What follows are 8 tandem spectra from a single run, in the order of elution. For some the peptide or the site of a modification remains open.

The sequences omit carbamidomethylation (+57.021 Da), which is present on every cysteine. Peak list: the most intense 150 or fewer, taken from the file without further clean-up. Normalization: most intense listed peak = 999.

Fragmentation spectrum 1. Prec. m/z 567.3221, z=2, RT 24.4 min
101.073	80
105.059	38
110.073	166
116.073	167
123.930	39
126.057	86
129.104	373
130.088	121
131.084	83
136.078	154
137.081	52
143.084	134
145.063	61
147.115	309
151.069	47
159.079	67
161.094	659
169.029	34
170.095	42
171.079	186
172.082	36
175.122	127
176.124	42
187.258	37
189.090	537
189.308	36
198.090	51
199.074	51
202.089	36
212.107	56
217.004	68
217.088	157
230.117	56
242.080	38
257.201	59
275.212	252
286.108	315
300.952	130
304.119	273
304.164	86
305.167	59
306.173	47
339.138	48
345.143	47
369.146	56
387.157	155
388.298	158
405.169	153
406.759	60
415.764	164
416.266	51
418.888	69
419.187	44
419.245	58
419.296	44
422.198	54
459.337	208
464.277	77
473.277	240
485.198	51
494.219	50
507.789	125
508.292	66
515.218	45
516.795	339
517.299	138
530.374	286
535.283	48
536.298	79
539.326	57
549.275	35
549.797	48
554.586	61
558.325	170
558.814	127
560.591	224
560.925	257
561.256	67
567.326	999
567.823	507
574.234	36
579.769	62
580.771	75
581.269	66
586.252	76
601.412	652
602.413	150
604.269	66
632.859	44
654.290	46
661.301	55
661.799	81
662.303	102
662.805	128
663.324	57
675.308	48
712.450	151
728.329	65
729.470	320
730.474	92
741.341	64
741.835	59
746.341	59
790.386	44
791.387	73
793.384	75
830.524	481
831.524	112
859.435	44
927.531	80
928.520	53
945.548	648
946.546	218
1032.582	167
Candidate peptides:
- TSDTQAAALKK - very high, 99%
Theoretical neutral mass: 1132.6088 Da | Mass error: +18.4 ppm | Bonds covered: 10 of 10
Labelled peaks: 147.115 is y1, 275.212 is y2, 388.298 is y3, 459.337 is y4, 530.374 is y5, 601.412 is y6, 729.470 is y7, 830.524 is y8, 415.764 is y8++, 945.548 is y9, 473.277 is y9++, 1032.582 is y10, 516.795 is y10++, 189.090 is b2, 304.119 is b3, 405.169 is b4, 604.269 is b6, 675.308 is b7, 746.341 is b8, 859.435 is b9, 129.104 is y1-H2O, 130.088 is y1-NH3, 257.201 is y2-H2O, 712.450 is y7-NH3, 406.759 is y8-H2O++, 927.531 is y9-H2O, 928.520 is y9-NH3, 464.277 is y9-H2O++, 507.789 is y10-H2O++, 171.079 is b2-H2O, 286.108 is b3-H2O, 387.157 is b4-H2O, 515.218 is b5-H2O, 586.252 is b6-H2O, 728.329 is b8-H2O, 161.094 is a2, 558.814 is p-NH3++, 143.084 is int AA, 212.107 is int TQ-H2O, 230.117 is int TQ, 345.143 is int DTQ, 101.073 is immonium Q, 172.082 is b2-H2O isotope, 416.266 is y8++ isotope, 508.292 is y10-H2O++ isotope, 517.299 is y10++ isotope, 602.413 is y6 isotope, 730.474 is y7 isotope, 831.524 is y8 isotope, 946.546 is y9 isotope

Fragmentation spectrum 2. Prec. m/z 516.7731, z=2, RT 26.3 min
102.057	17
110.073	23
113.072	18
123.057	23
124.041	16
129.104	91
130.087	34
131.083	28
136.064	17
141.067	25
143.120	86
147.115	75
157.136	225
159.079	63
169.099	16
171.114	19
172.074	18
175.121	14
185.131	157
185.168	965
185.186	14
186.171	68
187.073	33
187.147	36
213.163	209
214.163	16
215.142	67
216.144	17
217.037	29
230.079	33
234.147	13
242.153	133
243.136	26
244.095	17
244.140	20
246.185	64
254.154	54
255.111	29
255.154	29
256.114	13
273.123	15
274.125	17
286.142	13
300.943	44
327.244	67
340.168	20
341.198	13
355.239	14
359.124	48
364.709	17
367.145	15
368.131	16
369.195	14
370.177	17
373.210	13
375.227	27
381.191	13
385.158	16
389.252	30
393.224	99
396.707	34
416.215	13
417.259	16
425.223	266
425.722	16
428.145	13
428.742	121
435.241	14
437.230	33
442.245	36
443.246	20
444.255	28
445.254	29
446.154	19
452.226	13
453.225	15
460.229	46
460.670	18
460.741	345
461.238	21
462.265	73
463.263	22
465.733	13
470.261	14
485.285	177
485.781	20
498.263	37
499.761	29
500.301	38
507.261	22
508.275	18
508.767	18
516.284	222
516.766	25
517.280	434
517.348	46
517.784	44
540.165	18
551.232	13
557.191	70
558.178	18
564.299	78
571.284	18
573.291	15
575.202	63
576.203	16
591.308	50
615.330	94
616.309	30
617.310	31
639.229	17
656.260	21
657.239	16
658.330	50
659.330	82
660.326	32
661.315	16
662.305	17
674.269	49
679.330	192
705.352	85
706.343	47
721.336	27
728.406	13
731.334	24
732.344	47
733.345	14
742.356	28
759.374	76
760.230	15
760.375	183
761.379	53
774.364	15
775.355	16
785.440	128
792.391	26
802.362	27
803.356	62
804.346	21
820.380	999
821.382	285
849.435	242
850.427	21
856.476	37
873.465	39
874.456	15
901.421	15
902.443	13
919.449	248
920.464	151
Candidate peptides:
- IVN(deam)NESEVK - moderate, 80%
- IVNN(deam)ESEVK - very low, 20%
Labelled peaks under the best match: 147.115 is y1, 246.185 is y2, 375.227 is y3, 462.265 is y4, 591.308 is y5, 705.352 is y6, 820.380 is y7, 919.449 is y8, 460.229 is y8++, 213.163 is b2, 571.284 is b5, 129.104 is y1-H2O, 130.087 is y1-NH3, 444.255 is y4-H2O, 573.291 is y5-H2O, 803.356 is y7-NH3, 185.168 is a2, 359.124 is int N(deam)NE, 102.057 is immonium E, 186.171 is a2 isotope, 821.382 is y7 isotope

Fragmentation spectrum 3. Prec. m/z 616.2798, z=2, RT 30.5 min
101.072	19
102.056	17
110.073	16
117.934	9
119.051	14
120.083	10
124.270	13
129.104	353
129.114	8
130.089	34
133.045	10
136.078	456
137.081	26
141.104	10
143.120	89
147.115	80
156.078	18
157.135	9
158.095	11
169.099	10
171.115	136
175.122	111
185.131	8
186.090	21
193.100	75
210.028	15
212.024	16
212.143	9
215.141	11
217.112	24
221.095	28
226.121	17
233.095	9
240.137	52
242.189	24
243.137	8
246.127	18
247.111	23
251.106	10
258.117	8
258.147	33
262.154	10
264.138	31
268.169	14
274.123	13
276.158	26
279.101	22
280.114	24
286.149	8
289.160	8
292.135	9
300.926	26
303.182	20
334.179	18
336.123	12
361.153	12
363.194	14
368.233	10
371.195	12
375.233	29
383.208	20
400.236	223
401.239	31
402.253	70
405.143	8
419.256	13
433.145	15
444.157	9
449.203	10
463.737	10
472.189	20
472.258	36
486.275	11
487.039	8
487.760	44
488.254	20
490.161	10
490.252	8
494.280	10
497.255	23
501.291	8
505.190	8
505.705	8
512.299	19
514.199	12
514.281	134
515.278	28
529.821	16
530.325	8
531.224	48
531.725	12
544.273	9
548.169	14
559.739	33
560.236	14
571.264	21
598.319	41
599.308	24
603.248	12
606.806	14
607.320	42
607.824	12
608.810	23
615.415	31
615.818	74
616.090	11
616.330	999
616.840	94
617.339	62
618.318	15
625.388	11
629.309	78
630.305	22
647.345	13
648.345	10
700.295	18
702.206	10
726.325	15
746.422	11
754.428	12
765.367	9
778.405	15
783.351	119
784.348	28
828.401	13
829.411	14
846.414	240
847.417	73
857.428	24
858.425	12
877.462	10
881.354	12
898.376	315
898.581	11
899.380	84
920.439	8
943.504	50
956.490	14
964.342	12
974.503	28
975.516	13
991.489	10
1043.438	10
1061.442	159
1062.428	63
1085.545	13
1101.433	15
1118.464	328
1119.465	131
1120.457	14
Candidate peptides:
- LGYDGD(-h2o)DNPQR - high, 90%
Theoretical neutral mass: 1230.5265 Da | Mass error: +15.0 ppm | Bonds covered: 10 of 10
Labelled peaks: 175.122 is y1, 303.182 is y2, 400.236 is y3, 514.281 is y4, 629.309 is y5, 726.325 is y6, 783.351 is y7, 898.376 is y8, 1061.442 is y9, 531.224 is y9++, 1118.464 is y10, 559.739 is y10++, 171.115 is b2, 334.179 is b3, 603.248 is b6, 158.095 is y1-NH3, 383.208 is y3-NH3, 497.255 is y4-NH3, 881.354 is y8-NH3, 1043.438 is y9-H2O, 1101.433 is y10-NH3, 143.120 is a2, 193.100 is int GY-CO, 221.095 is int GY, 226.121 is int PQ, 251.106 is int YD-CO, 279.101 is int YD, 336.123 is int GYD, 101.072 is immonium Q, 129.114 is immonium R, 136.078 is immonium Y, 137.081 is immonium Y isotope, 401.239 is y3 isotope, 531.725 is y9++ isotope, 560.236 is y10++ isotope, 784.348 is y7 isotope, 899.380 is y8 isotope, 1119.465 is y10 isotope

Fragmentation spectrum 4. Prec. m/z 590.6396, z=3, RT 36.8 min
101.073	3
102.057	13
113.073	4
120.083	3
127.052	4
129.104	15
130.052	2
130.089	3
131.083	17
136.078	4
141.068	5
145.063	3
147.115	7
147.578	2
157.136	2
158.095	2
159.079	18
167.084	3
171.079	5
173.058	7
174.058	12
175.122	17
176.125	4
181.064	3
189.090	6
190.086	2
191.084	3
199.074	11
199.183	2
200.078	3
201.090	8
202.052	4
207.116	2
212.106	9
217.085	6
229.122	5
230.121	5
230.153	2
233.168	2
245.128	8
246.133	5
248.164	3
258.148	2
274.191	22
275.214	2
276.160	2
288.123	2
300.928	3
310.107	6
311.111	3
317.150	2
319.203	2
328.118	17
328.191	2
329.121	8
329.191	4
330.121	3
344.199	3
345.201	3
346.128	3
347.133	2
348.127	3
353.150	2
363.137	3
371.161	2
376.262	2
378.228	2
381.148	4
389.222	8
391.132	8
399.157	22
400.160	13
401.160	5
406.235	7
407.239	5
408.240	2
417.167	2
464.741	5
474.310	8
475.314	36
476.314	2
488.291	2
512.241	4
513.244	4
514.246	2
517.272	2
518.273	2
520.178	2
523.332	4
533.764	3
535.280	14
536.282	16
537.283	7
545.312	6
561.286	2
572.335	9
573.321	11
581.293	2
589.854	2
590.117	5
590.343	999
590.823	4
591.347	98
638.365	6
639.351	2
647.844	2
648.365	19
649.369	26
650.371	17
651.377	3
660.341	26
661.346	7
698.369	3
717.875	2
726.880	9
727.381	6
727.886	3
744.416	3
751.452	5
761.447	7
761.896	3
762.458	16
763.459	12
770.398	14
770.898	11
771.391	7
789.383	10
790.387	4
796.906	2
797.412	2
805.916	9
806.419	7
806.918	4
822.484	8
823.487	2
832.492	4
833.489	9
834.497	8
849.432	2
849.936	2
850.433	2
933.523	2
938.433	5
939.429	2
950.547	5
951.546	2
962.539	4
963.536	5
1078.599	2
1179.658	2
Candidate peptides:
- ASASGTDTQQALDFTKK isolated at M+1 - very high, 98%
Theoretical neutral mass: 1767.8639 Da | Bonds covered: 16 of 16
Labelled peaks: 147.115 is y1, 275.214 is y2, 376.262 is y3, 523.332 is y4, 638.365 is y5, 751.452 is y6, 822.484 is y7, 950.547 is y8, 1078.599 is y9, 1179.658 is y10, 647.844 is y11++, 698.369 is y12++, 726.880 is y13++, 770.398 is y14++, 805.916 is y15++, 849.432 is y16++, 159.079 is b2, 317.150 is b4, 129.104 is y1-H2O, 130.089 is y1-NH3, 933.523 is y8-NH3, 717.875 is y13-H2O++, 796.906 is y15-H2O++, 141.068 is b2-H2O, 212.106 is b3-H2O, 131.083 is a2, 101.073 is immonium Q, 120.083 is immonium F, 727.381 is y13++ isotope, 727.886 is y13++ 2nd isotope, 770.898 is y14++ isotope, 797.412 is y15-H2O++ isotope, 806.419 is y15++ isotope, 806.918 is y15++ 2nd isotope, 823.487 is y7 isotope, 849.936 is y16++ isotope, 850.433 is y16++ 2nd isotope, 951.546 is y8 isotope

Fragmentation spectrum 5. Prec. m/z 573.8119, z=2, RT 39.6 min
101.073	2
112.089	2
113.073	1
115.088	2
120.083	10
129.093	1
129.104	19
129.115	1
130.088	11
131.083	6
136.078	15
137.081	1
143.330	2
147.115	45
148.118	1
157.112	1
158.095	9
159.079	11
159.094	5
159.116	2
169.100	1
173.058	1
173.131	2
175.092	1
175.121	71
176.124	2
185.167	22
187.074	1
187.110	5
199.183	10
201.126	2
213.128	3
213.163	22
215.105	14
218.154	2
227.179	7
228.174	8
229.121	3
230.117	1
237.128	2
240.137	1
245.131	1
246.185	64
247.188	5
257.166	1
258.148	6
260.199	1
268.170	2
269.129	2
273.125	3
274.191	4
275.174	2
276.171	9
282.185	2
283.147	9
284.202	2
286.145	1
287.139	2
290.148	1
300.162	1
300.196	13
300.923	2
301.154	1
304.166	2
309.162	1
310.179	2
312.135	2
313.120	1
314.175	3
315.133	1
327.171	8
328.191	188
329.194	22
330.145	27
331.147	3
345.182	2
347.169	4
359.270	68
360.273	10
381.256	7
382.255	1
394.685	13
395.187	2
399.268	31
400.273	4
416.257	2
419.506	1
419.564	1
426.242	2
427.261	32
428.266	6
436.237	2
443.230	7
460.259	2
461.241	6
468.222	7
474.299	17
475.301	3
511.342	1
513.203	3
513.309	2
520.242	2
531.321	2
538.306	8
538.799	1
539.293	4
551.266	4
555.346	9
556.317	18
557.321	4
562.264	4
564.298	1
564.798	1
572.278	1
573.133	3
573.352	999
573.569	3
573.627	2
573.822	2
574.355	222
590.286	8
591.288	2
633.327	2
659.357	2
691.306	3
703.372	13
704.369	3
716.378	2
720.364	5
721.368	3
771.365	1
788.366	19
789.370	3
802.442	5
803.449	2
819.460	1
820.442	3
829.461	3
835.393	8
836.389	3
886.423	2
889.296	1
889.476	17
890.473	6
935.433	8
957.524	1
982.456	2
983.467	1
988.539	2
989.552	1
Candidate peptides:
- SAVSVLEGGEAK - very high, 99%
Theoretical neutral mass: 1145.5928 Da | Mass error: +14.3 ppm | Bonds covered: 8 of 11
Labelled peaks: 147.115 is y1, 218.154 is y2, 461.241 is y5, 590.286 is y6, 703.372 is y7, 802.442 is y8, 889.476 is y9, 988.539 is y10, 159.079 is b2, 258.148 is b3, 345.182 is b4, 129.104 is y1-H2O, 130.088 is y1-NH3, 201.126 is y2-NH3, 443.230 is y5-H2O, 436.237 is y9-H2O++, 240.137 is b3-H2O, 327.171 is b4-H2O, 426.242 is b5-H2O, 131.083 is a2, 148.118 is y1 isotope, 591.288 is y6 isotope, 803.449 is y8 isotope, 890.473 is y9 isotope

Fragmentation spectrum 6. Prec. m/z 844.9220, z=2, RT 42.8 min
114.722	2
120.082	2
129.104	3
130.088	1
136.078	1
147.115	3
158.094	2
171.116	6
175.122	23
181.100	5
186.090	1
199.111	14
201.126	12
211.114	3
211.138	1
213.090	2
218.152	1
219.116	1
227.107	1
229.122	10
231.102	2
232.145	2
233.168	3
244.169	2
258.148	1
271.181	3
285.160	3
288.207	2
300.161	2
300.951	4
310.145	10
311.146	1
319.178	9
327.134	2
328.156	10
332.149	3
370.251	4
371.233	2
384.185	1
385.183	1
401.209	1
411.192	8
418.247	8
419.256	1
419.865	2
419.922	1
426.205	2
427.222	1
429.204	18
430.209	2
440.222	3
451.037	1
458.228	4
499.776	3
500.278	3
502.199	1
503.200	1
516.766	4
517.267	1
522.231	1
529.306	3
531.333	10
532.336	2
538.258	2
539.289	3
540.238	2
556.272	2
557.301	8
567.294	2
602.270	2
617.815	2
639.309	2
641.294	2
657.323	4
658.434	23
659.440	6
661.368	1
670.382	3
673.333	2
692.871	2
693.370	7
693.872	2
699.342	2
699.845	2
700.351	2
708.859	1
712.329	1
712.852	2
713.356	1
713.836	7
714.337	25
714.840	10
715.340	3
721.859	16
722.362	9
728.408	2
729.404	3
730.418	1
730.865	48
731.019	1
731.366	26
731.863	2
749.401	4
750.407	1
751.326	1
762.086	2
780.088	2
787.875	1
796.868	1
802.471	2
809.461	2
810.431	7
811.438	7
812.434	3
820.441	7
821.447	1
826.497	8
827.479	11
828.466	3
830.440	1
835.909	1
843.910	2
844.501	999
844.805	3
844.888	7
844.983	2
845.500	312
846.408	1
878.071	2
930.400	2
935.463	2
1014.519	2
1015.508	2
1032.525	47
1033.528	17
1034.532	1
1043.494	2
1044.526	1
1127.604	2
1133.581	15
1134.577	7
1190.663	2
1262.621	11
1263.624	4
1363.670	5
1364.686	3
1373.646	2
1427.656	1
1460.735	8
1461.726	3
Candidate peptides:
- VEPTETPDAW(diox)IVSGR - high, 90%
Theoretical neutral mass: 1687.8053 Da | Mass error: +14.3 ppm | Bonds covered: 13 of 14
Labelled peaks: 175.122 is y1, 232.145 is y2, 319.178 is y3, 418.247 is y4, 531.333 is y5, 749.401 is y6, 820.441 is y7, 935.463 is y8, 1032.525 is y9, 516.766 is y9++, 1133.581 is y10, 567.294 is y10++, 1262.621 is y11, 1363.670 is y12, 1460.735 is y13, 730.865 is y13++, 229.122 is b2, 427.222 is b4, 556.272 is b5, 657.323 is b6, 158.094 is y1-NH3, 1014.519 is y9-H2O, 1015.508 is y9-NH3, 673.333 is y12-H2O++, 721.859 is y13-H2O++, 211.114 is b2-H2O, 538.258 is b5-H2O, 639.309 is b6-H2O, 201.126 is a2, 835.909 is p-H2O++, 171.116 is int PT-CO, 181.100 is int PT-H2O, 199.111 is int PT, 213.090 is int PD, 227.107 is int EP, 231.102 is int TE, 310.145 is int EPT-H2O, 328.156 is int EPT, 332.149 is int TET, 429.204 is int PTET, 502.199 is int PDAW(diox), 311.146 is int EPT-H2O isotope, 430.209 is int PTET isotope, 517.267 is y9++ isotope, 532.336 is y5 isotope, 722.362 is y13-H2O++ isotope, 731.366 is y13++ isotope, 731.863 is y13++ 2nd isotope, 750.407 is y6 isotope, 821.447 is y7 isotope, 1033.528 is y9 isotope, 1034.532 is y9 2nd isotope, 1134.577 is y10 isotope, 1263.624 is y11 isotope, 1461.726 is y13 isotope

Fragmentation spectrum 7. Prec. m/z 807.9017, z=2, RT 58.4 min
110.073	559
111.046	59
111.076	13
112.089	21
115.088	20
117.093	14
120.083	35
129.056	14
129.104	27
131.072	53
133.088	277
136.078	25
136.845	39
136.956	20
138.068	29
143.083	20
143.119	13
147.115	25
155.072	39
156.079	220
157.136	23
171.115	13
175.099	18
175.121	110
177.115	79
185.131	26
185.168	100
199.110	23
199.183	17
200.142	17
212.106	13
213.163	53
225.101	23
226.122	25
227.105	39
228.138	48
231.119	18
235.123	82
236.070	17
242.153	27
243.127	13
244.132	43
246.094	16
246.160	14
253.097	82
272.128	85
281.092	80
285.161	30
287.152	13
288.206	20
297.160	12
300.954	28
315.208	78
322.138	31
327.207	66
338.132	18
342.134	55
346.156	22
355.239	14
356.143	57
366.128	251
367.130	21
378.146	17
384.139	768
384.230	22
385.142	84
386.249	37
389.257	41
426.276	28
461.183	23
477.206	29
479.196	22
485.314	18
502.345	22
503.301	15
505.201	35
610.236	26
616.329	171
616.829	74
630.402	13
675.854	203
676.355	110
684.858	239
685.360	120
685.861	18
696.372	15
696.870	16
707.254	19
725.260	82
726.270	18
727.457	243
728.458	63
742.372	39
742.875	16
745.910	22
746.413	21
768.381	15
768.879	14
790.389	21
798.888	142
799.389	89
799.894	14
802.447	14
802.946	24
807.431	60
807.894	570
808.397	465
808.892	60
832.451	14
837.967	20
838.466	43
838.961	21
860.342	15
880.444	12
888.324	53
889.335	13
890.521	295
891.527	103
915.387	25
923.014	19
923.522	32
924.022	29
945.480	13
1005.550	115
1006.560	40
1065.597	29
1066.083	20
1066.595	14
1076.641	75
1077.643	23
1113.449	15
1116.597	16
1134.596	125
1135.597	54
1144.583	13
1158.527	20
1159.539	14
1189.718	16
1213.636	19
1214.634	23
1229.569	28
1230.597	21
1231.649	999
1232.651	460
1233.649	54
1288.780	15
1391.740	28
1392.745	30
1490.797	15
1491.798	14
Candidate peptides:
- MDHPEDYPQLTIR - high, 90%
Theoretical neutral mass: 1613.7508 Da | Mass error: +23.6 ppm | Bonds covered: 12 of 12
Labelled peaks: 175.121 is y1, 288.206 is y2, 389.257 is y3, 502.345 is y4, 630.402 is y5, 727.457 is y6, 890.521 is y7, 1005.550 is y8, 1134.596 is y9, 1231.649 is y10, 616.329 is y10++, 684.858 is y11++, 742.372 is y12++, 384.139 is b3, 610.236 is b5, 725.260 is b6, 888.324 is b7, 1113.449 is b9, 485.314 is y4-NH3, 1213.636 is y10-H2O, 675.854 is y11-H2O++, 366.128 is b3-H2O, 707.254 is b6-H2O, 356.143 is a3, 860.342 is a7, 798.888 is p-H2O++, 807.894 is p++, 199.110 is int PE-CO, 225.101 is int DH-CO, 226.122 is int PQ, 227.105 is int PE, 235.123 is int HP, 242.153 is int QL, 253.097 is int DH, 342.134 is int PED, 479.196 is int DHPE, 505.201 is int PEDY, 110.073 is immonium H, 112.089 is immonium R-NH3, 136.078 is immonium Y, 111.076 is immonium H isotope, 367.130 is b3-H2O isotope, 385.142 is b3 isotope, 616.829 is y10++ isotope, 676.355 is y11-H2O++ isotope, 685.360 is y11++ isotope, 685.861 is y11++ 2nd isotope, 726.270 is b6 isotope, 728.458 is y6 isotope, 742.875 is y12++ isotope, 799.389 is p-H2O++ isotope, 799.894 is p-H2O++ 2nd isotope, 808.397 is p++ isotope, 808.892 is p++ 2nd isotope, 889.335 is b7 isotope, 891.527 is y7 isotope, 1006.560 is y8 isotope, 1135.597 is y9 isotope, 1214.634 is y10-H2O isotope, 1232.651 is y10 isotope, 1233.649 is y10 2nd isotope

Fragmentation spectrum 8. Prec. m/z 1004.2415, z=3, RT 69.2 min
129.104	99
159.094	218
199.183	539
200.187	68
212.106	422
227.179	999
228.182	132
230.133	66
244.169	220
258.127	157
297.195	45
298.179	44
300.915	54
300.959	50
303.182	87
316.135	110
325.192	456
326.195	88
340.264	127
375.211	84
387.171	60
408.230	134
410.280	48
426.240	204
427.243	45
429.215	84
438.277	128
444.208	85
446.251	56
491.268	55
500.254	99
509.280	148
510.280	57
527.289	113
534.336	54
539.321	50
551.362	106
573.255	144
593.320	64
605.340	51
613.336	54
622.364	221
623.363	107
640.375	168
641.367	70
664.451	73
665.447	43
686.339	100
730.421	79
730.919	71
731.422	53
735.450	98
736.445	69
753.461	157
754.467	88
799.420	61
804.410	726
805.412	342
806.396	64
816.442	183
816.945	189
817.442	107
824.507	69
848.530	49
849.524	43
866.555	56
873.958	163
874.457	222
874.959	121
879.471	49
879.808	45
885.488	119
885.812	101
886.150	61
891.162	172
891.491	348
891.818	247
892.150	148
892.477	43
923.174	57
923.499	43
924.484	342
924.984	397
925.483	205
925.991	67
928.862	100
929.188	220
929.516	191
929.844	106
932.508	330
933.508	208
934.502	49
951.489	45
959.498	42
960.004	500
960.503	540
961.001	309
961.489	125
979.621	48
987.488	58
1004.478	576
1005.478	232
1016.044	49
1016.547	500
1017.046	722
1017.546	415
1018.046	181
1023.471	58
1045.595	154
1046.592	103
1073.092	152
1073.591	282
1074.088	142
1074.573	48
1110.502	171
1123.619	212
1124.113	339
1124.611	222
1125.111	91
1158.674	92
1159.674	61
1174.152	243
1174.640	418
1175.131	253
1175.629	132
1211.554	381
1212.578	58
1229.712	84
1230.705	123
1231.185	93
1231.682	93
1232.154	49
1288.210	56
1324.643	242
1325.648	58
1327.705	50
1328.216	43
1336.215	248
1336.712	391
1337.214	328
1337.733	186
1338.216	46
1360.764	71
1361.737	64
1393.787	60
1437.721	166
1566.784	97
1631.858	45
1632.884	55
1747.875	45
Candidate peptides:
- LILPNLTTILATN(deam)GDVMALIKPQFEAGR - very high, 99%
Theoretical neutral mass: 3009.6573 Da | Mass error: +15.1 ppm | Bonds covered: 19 of 27
Labelled peaks: 303.182 is y3, 804.410 is y7, 932.508 is y8, 1045.595 is y9, 1158.674 is y10, 1229.712 is y11, 1360.764 is y12, 730.421 is y13++, 1631.858 is y15, 816.442 is y15++, 873.958 is y16++, 924.484 is y17++, 960.004 is y18++, 1016.547 is y19++, 1073.092 is y20++, 1123.619 is y21++, 1174.152 is y22++, 1336.215 is y25++, 227.179 is b2, 340.264 is b3, 551.362 is b5, 664.451 is b6, 866.555 is b8, 979.621 is b9, 951.489 is y18-NH3++, 1327.705 is y25-NH3++, 534.336 is b5-NH3, 848.530 is b8-H2O, 199.183 is a2, 325.192 is int LPN, 426.240 is int PNLT, 438.277 is int ILPN, 527.289 is int PNLTT, 640.375 is int PNLTTI, 200.187 is a2 isotope, 228.182 is b2 isotope, 326.195 is int LPN isotope, 427.243 is int PNLT isotope, 730.919 is y13++ isotope, 731.422 is y13++ 2nd isotope, 805.412 is y7 isotope, 816.945 is y15++ isotope, 817.442 is y15++ 2nd isotope, 874.457 is y16++ isotope, 874.959 is y16++ 2nd isotope, 924.984 is y17++ isotope, 925.483 is y17++ 2nd isotope, 925.991 is y17++ 3rd isotope, 933.508 is y8 isotope, 960.503 is y18++ isotope, 961.001 is y18++ 2nd isotope, 1017.046 is y19++ isotope, 1017.546 is y19++ 2nd isotope, 1018.046 is y19++ 3rd isotope, 1046.592 is y9 isotope, 1073.591 is y20++ isotope, 1074.088 is y20++ 2nd isotope, 1124.113 is y21++ isotope, 1124.611 is y21++ 2nd isotope, 1125.111 is y21++ 3rd isotope, 1159.674 is y10 isotope, 1230.705 is y11 isotope, 1328.216 is y25-NH3++ isotope, 1336.712 is y25++ isotope, 1337.214 is y25++ 2nd isotope

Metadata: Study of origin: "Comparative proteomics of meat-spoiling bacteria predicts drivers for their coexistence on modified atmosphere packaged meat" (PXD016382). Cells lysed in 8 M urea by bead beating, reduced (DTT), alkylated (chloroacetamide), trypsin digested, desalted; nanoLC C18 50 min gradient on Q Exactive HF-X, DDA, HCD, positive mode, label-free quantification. Conditions of this sample: material: bacterial cells; medium: meat simulation medium; time: exponential growth phase. Proteolysis was carried out with trypsin. Note that the data were acquired on Q Exactive HF-X with HCD fragmentation.